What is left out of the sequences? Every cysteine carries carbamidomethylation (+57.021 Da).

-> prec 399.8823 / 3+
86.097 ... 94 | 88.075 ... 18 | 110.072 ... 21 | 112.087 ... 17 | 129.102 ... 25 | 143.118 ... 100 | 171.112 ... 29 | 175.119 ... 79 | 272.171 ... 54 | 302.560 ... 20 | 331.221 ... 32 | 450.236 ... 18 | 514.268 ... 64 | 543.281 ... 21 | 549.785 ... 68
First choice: VAGAGPGLEDRR
Confidence: 90%
Modifications: none
Chemical formula: C49H84N18O17
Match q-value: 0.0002
Fragment ions: a2+ = 143.118, imm. L/I = 86.097, y1+ = 175.119, y11++ = 549.785, y10++ = 514.268, y2+ = 331.221, b2+ = 171.112, y8++ = 450.236, imm. R-NH3 = 112.087

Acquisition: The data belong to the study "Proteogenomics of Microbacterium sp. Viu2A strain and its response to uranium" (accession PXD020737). The sample is from Microbacterium sp. Conditions of this sample: strain: Viu2A. The sample was digested using trypsin. The instrument was Q Exactive HF.